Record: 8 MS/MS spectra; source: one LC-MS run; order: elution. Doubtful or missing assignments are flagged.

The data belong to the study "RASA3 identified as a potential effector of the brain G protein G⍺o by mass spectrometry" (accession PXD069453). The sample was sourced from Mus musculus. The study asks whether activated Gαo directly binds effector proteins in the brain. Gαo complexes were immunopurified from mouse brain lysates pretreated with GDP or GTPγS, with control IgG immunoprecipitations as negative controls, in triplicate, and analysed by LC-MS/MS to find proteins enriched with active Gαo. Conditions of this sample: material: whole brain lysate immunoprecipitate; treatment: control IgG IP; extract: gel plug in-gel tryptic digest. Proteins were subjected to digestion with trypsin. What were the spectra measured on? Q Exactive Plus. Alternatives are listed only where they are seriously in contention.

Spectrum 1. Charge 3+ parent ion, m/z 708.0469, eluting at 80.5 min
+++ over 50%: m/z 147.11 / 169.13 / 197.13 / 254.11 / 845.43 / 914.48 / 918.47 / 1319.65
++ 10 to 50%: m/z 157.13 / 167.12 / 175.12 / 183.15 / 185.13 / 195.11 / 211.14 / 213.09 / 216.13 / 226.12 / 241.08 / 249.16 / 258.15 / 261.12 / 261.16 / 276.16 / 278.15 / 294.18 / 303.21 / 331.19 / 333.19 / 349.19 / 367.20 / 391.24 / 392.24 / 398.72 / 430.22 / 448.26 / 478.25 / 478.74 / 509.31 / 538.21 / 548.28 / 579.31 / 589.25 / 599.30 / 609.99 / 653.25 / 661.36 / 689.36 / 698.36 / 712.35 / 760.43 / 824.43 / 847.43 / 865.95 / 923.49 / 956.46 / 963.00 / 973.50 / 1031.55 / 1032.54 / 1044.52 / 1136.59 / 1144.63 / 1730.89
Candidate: VPPPPVSKPSFSQHSLASMK at M+1
Estimated confidence: medium, 75%
Precursor neutral mass: 2121.119 Da (M+1 peak)
Ion assignments:
- 147.11: y1
- 169.13: a2
- 197.13: b2
- 261.12: y2-NH3
- 278.15: y2
- 294.18: b3
- 391.24: b4
- 509.31: int(PPVSK)
- 609.99: y17(3+)
- 865.95: y16(2+)
- 914.48: y17(2+)
- 963.00: y18(2+)
- 1319.65: y12
- 1730.89: y16

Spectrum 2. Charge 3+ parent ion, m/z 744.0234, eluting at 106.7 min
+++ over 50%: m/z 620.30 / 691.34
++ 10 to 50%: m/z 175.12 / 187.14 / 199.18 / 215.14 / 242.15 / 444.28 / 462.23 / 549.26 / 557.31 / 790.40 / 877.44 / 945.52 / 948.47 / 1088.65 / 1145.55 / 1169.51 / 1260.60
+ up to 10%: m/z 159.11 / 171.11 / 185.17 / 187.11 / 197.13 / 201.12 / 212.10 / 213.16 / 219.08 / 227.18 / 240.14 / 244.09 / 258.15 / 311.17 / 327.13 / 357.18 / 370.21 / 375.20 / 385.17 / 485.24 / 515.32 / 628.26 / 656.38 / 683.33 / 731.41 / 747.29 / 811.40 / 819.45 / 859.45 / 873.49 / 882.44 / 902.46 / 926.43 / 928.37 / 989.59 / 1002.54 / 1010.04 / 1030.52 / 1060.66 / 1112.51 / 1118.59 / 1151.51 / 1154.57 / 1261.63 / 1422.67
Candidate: GALQDGPTADAN(deam)GLASVAASSAER
Estimated confidence: fairly high, 95%
Calculated monoisotopic mass: 2229.0509 Da
Precursor neutral mass: 2229.048 Da
Ion assignments:
- 159.11: int(SV-CO)
- 171.11: int(GL)
- 175.12: y1
- 187.11: int(SV)
- 240.14: int(ASV-H2O)
- 242.15: b3
- 244.09: int(QD)
- 258.15: int(ASV)
- 357.18: int(LQD)
- 370.21: b4
- 375.20: y3
- 385.17: int(PTAD)
- 462.23: y4
- 485.24: b5
- 549.26: y5
- 620.30: y6
- 691.34: y7
- 790.40: y8
- 811.40: b9
- 877.44: y9
- 926.43: b10
- 948.47: y10
- 1112.51: b12
- 1118.59: y12
- 1151.51: b13-H2O
- 1169.51: b13
- 1422.67: b16-H2O

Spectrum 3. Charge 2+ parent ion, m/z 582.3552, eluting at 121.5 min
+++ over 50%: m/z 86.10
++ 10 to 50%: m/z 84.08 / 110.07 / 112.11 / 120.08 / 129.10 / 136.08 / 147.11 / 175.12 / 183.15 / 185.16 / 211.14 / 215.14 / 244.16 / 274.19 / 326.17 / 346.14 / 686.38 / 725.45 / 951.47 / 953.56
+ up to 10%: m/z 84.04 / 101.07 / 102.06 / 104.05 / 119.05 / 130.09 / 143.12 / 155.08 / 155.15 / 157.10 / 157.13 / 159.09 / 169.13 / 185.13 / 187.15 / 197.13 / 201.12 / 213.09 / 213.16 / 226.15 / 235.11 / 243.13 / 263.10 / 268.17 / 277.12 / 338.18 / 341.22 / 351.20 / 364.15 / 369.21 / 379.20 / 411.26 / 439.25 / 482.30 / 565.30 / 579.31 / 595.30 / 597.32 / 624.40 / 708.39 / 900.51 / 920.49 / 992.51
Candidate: (+26)-LADLTGPIIPK
Estimated confidence: fairly high, 90%
Calculated monoisotopic mass: 1162.6962 Da
Precursor neutral mass: 1162.696 Da
Ion assignments:
- 84.08: immonium K-NH3
- 86.10: immonium L/I
- 112.11: a1
- 129.10: y1-H2O
- 130.09: y1-NH3
- 147.11: y1
- 155.08: int(GP)
- 183.15: a2
- 187.15: int(LT-CO)
- 197.13: int(LT-H2O)
- 211.14: b2
- 215.14: int(LT)
- 226.15: y2-H2O
- 244.16: y2
- 268.17: int(GPI)
- 326.17: b3
- 369.21: int(LTGP)
- 411.26: y8-NH3(2+)
- 439.25: b4
- 579.31: b6-H2O
- 597.32: b6
- 624.40: y6
- 725.45: y7
- 953.56: y9

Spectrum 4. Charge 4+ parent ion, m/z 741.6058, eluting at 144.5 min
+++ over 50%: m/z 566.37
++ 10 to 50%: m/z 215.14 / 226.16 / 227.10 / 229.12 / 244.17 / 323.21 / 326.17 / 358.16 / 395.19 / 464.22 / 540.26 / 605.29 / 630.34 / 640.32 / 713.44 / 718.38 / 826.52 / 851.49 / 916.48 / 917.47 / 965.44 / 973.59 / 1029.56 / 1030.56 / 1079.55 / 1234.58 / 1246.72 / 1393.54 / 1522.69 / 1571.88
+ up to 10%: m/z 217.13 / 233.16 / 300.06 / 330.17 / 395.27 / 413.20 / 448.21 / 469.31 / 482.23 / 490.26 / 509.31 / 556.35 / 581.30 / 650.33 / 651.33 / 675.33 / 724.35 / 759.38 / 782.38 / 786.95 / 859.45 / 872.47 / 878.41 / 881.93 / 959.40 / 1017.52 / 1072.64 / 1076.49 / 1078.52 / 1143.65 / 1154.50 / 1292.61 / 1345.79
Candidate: TLDGSLAPVVDFSHPPEFSSC(cam)LDNSAAK at M+2
Estimated confidence: fairly high, 90%
Calculated monoisotopic mass: 2960.3862 Da
Precursor neutral mass: 2962.394 Da (M+2 peak)
Ion assignments:
- 215.14: b2
- 330.17: b3
- 490.26: y5
- 605.29: y6
- 640.32: b7-H2O
- 718.38: y7
- 878.41: y8
- 881.93: b17(2+)
- 965.44: y9
- 1522.69: y14

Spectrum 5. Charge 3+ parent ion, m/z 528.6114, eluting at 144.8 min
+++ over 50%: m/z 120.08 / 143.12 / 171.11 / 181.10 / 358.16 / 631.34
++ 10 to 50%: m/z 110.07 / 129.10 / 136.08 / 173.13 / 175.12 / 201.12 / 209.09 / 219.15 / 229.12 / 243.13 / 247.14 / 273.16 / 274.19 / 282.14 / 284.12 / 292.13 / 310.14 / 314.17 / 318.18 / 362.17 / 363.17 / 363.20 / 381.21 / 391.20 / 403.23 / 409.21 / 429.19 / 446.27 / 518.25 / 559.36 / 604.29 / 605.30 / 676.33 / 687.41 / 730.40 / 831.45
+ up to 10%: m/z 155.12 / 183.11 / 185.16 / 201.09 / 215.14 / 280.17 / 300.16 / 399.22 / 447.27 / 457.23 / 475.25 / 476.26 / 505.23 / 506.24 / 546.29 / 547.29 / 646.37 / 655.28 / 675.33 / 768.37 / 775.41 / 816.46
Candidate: (+26)-EQWANLEQLSAIR
Estimated confidence: very low, 35%
Precursor neutral mass: 1582.812 Da
Ion assignments:
- 175.12: y1
- 284.12: b2
- 446.27: y4
- 559.36: y5
- 655.28: b5
- 687.41: y6
- 768.37: b6
- 816.46: y7

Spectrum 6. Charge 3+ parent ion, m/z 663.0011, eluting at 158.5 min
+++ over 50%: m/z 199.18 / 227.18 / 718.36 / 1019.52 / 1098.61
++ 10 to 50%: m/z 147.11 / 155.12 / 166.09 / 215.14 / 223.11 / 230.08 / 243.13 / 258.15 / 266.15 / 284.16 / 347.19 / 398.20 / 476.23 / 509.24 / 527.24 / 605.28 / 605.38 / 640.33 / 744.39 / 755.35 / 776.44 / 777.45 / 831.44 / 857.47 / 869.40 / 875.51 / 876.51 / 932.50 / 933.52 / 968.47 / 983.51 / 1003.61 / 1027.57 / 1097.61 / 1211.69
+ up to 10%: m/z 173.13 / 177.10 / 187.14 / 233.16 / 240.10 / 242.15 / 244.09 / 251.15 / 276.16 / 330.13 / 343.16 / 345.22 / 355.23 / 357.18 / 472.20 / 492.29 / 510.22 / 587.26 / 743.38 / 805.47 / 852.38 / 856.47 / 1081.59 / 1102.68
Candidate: (ac)-LQNELDNVSTLLEEAEK
Estimated confidence: medium, 80%
Precursor neutral mass: 1985.981 Da
Ion assignments:
- 147.11: y1
- 187.14: int(TL-CO)
- 199.18: int(LL-CO)
- 215.14: int(TL)
- 227.18: int(LL)
- 230.08: int(DN)
- 243.13: int(EL)
- 244.09: int(NE)
- 258.15: y2-H2O
- 266.15: b2-H2O
- 276.16: y2
- 284.16: b2
- 330.13: int(EEA)
- 343.16: int(LDN)
- 347.19: y3
- 357.18: int(NEL)
- 398.20: b3
- 472.20: int(NELD)
- 476.23: y4
- 509.24: b4-H2O
- 510.22: b4-NH3
- 527.24: b4
- 587.26: y5-H2O
- 605.28: y5
- 640.33: b5
- 718.36: y6
- 755.35: b6
- 831.44: y7
- 852.38: b7-NH3
- 869.40: b7
- 932.50: y8
- 968.47: b8
- 1019.52: y9

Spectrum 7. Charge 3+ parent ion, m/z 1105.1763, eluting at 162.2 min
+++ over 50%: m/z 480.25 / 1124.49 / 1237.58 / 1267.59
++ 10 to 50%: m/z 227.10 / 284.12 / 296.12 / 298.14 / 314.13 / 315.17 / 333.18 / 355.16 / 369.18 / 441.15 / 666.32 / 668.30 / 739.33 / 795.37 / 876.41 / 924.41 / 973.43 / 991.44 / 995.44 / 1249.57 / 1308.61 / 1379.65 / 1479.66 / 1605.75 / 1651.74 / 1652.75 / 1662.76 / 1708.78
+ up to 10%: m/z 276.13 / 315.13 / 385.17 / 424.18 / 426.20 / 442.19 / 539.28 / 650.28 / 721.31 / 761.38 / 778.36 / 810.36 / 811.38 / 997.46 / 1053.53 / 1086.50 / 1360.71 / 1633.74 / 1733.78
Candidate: (ac)-KSDLFQDDLYPDTAGPEAALEAEEWFEGK
Estimated confidence: medium, 75%
Precursor neutral mass: 3312.507 Da
Ion assignments:
- 227.10: int(PE)
- 276.13: int(FQ)
- 284.12: int(GPE)
- 296.12: int(PDT-H2O)
- 298.14: int(PEA)
- 314.13: int(PDT)
- 315.17: y3-H2O
- 333.18: y3
- 355.16: b3-H2O
- 369.18: int(PEAA)
- 385.17: int(PDTA)
- 442.19: int(PDTAG)
- 480.25: y4
- 666.32: y5
- 761.38: b6
- 795.37: y6
- 876.41: b7
- 924.41: y7
- 973.43: b8-H2O
- 991.44: b8
- 995.44: y8
- 1086.50: b9-H2O
- 1124.49: y9
- 1237.58: y10
- 1249.57: b10-H2O
- 1267.59: b10
- 1308.61: y11
- 1379.65: y12
- 1479.66: b12
- 1605.75: y14
- 1633.74: b14-H2O
- 1651.74: b14
- 1652.75: b14 isotope
- 1662.76: y15
- 1708.78: b15

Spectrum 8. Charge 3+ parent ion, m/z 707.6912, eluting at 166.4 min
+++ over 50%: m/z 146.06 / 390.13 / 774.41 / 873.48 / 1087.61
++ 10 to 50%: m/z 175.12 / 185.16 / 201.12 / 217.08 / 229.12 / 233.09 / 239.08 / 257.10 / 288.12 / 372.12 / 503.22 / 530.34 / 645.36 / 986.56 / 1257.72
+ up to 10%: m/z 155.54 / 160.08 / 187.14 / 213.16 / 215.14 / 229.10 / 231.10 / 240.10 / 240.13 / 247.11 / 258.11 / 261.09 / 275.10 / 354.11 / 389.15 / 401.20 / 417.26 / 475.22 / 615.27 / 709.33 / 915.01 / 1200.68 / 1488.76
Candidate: (+26)-M(ox)TDIMTEGITIVEDINKR
Estimated confidence: fairly high, 90%
Calculated monoisotopic mass: 2120.0493 Da
Precursor neutral mass: 2120.052 Da
Ion assignments:
- 146.06: a1
- 175.12: y1
- 185.16: int(IV-CO)
- 187.14: int(IT-CO)
- 201.12: int(DI-CO)
- 213.16: int(IV)
- 215.14: int(IT)
- 217.08: int(TD)
- 229.12: int(DI)
- 231.10: int(TE)
- 233.09: int(MT)
- 247.11: a2
- 257.10: b2-H2O
- 275.10: b2
- 288.12: int(TEG)
- 372.12: b3-H2O
- 390.13: b3
- 417.26: y3
- 475.22: a4
- 503.22: b4
- 530.34: y4
- 645.36: y5
- 774.41: y6
- 873.48: y7
- 986.56: y8
- 1087.61: y9
- 1200.68: y10
- 1257.72: y11